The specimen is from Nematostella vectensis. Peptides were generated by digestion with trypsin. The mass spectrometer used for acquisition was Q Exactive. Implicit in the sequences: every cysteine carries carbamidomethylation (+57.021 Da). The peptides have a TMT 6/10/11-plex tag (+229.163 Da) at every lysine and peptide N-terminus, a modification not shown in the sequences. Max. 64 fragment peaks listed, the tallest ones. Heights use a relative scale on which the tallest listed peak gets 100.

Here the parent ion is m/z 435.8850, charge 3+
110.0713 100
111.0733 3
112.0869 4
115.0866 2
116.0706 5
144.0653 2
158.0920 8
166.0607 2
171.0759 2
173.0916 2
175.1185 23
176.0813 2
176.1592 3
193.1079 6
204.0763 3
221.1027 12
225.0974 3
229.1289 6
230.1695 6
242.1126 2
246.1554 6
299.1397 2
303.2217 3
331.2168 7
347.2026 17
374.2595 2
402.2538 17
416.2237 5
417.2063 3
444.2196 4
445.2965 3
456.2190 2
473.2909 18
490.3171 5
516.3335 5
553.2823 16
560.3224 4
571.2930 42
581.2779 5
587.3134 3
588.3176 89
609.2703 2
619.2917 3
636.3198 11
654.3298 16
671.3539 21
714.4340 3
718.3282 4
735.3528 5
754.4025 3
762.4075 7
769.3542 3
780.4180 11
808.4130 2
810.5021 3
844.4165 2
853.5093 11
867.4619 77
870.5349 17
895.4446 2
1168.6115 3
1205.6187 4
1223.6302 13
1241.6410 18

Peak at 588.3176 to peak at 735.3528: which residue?
Here the gap is 147.0352, a match for methionine (M) with oxidation with its residue mass of 147.0354.

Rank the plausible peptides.
TAADM(+15.99)HSTAR
Probability: 99%

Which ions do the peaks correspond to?
175.12 is y1 | 246.16 is y2 | 347.20 is y3 | 571.29 is y5 | 718.33 is y6 | 331.22 is b1 | 402.25 is b2 | 473.29 is b3 | 588.32 is b4 | 735.35 is b5 | 158.09 is y1-NH3 | 229.13 is y2-NH3 | 416.22 is y4-H2O | 417.21 is y4-NH3 | 553.28 is y5-H2O | 654.33 is y6-CH4SO | 769.35 is y7-CH4SO | 671.35 is b5-CH4SO | 808.41 is b6-CH4SO | 895.44 is b7-CH4SO | 303.22 is a1 | 374.26 is a2 | 445.30 is a3 | 560.32 is a4 | 173.09 is internal TA | 225.10 is internal HS | 110.07 is immonium H | 112.09 is immonium R-NH3 | 230.17 is whole tag | 111.07 is immonium H isotope

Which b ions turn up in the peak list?
b1, b2, b3, b4 and b5.

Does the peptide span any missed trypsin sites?
The peptide contains none.